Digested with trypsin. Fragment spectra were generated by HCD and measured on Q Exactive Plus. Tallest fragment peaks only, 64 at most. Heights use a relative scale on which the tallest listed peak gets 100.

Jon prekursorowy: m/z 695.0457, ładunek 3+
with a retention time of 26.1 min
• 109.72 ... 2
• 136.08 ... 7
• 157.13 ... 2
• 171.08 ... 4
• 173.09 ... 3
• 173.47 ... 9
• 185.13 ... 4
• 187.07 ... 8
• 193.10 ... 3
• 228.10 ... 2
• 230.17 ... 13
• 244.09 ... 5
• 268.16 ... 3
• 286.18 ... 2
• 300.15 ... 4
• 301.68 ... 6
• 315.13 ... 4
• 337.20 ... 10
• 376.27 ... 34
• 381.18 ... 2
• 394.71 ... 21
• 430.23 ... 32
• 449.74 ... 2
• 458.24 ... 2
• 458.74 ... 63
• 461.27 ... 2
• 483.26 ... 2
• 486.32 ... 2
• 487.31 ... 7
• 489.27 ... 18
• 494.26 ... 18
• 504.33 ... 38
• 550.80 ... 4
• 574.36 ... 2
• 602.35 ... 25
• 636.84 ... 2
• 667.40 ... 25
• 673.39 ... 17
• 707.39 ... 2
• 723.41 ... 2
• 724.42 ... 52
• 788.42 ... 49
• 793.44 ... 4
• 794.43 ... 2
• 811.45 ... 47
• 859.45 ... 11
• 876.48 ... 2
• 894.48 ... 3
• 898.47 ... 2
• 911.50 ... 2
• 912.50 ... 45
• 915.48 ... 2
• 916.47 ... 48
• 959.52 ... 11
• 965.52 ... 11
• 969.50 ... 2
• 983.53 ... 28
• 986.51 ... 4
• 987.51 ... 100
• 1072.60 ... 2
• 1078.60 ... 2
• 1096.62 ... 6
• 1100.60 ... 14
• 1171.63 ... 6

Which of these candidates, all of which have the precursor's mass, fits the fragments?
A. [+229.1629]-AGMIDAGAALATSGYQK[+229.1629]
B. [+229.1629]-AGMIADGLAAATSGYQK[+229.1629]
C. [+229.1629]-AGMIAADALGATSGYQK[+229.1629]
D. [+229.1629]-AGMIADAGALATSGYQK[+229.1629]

It is D, [+229.1629]-AGMIADAGALATSGYQK[+229.1629].

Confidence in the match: 99%
Interpreted peaks: 987.51: b9, 724.42: y4, 788.42: b6, 916.47: b8, 811.45: y5, 912.50: y6, 504.33: y2, 376.27: y1, 983.53: y7, 667.40: y3, 602.35: b4, 489.27: b3, 673.39: b5, 1100.60: b10, 230.17: cleaved tag, 959.52: a9, 859.45: b7, 965.52: y7-H2O, 187.07: internal-AD, 487.31: y2-NH3, 136.08: imm(Y), 1171.63: b11, 1096.62: y8, 244.09: internal-DAG, 315.13: internal-ADAG, 185.13: internal-IA, 300.15: internal-IAD, 793.44: y5-H2O, 894.48: y6-H2O, 268.16: internal-LAT-H2O, 173.09: internal-AT, 1078.60: y8-H2O, 969.50: b9-H2O, 157.13: internal-IA-CO, 286.18: internal-LAT, 574.36: a4, 461.27: a3, 483.26: y7-H2O^2, 898.47: b8-H2O, 707.39: y4-NH3, 794.43: y5-NH3, 486.32: y2-H2O, 1072.60: a10